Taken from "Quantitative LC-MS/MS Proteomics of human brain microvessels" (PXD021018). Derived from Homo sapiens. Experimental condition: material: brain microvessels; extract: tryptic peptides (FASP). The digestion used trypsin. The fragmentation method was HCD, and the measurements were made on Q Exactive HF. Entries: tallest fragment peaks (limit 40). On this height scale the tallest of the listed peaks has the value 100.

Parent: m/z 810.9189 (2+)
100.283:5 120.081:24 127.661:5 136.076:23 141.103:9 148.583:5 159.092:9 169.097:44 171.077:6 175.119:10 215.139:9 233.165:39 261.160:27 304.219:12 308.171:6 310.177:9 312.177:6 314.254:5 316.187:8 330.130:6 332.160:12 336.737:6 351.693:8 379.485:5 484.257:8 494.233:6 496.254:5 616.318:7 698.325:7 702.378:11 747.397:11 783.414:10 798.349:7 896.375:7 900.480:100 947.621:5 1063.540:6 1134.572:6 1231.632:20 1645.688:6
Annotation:
* 175.119 = y(1)
* 312.177 = y(2)
* 702.378 = y(6)
* 900.480 = y(8)
* 1063.540 = y(9)
* 1134.572 = y(10)
* 1231.632 = y(11)
* 616.318 = y(11)²⁺
* 261.160 = b(2)
* 233.165 = a(2)
* 141.103 = int PA-CO
* 169.097 = int PA
* 332.160 = int PAY
* 120.081 = Imm-F
* 136.076 = Imm-Y
Candidate peptides:
1. FLEPAYPTPGHVHR | secure
Calculated mass: 1619.8209 Da | Error: +1.5 ppm | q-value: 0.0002 | Protein's organism: Homo sapiens | Measured neutral mass: 1619.823 Da | Peptide ends: one end was not made by the enzyme